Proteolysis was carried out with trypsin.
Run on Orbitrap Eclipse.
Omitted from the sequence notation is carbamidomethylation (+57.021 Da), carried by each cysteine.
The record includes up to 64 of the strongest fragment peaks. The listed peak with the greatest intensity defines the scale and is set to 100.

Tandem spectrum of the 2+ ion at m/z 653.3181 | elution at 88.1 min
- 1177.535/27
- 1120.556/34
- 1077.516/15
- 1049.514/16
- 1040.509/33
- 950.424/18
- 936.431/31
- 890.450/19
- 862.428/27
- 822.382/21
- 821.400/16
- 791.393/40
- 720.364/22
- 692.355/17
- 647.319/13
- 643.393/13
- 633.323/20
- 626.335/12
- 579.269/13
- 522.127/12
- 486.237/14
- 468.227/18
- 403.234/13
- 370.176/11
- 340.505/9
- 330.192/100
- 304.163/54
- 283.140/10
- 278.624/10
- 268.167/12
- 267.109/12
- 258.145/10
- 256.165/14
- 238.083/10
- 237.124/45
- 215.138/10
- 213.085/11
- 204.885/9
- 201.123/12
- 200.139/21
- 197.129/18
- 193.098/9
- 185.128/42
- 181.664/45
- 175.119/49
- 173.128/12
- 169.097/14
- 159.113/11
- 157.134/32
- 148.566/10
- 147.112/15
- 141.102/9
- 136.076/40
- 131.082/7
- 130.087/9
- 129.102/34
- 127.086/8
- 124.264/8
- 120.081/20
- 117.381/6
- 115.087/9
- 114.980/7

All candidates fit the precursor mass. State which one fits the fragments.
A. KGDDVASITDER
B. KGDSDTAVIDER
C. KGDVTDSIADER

A

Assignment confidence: almost certain
Assigned peaks: 175.119: y1+ +R; 304.163: y2+ +E; 633.323: y5+ +ITD; 720.364: y6+ +S; 791.393: y7+ +A; 890.450: y8+ +V; 1177.535: y11+ +GDD; 169.097: b2-NH3+; 283.140: b3-H2O+; 258.145: internal VAS
Likely interfering peptide: LAALDSTDTLER (2+), giving 185.128: b2+; 256.165: b3+; 821.400: y7+; 936.431: y8+; 1049.514: y9+; 1120.556: y10+